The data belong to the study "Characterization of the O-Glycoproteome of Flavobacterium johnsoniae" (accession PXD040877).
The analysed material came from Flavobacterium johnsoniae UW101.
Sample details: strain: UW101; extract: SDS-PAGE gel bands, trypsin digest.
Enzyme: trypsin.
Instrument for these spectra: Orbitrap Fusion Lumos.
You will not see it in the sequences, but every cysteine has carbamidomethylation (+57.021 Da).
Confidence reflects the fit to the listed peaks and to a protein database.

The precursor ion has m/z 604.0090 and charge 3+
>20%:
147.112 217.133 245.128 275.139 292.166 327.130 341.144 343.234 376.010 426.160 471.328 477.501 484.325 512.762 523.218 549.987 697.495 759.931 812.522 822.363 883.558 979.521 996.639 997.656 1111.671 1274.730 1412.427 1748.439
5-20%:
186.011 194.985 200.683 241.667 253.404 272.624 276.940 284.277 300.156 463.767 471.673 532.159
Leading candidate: YKPFYDLADLIKPVK
Chance of being right: 0.99
Chemical formula: C89H136N18O22 | Mass error: -1.4 ppm | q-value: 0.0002 | From protein: Trans-aconitate 2-methyltransferase (Fjoh_3939, A5FCX3) | Protein positions: 16-30 | Species: Flavobacterium johnsoniae
Peak labels:
343.234  y3
217.133  int. PF-CO
245.128  int. PF
1274.730  y11
759.931  y13^2+
523.218  int. PFYD
292.166  b2
883.558  y8
471.328  y4
697.495  y6
147.112  y1
812.522  y7
1111.671  y10
275.139  b2-NH3
996.639  y9
300.156  int. DLA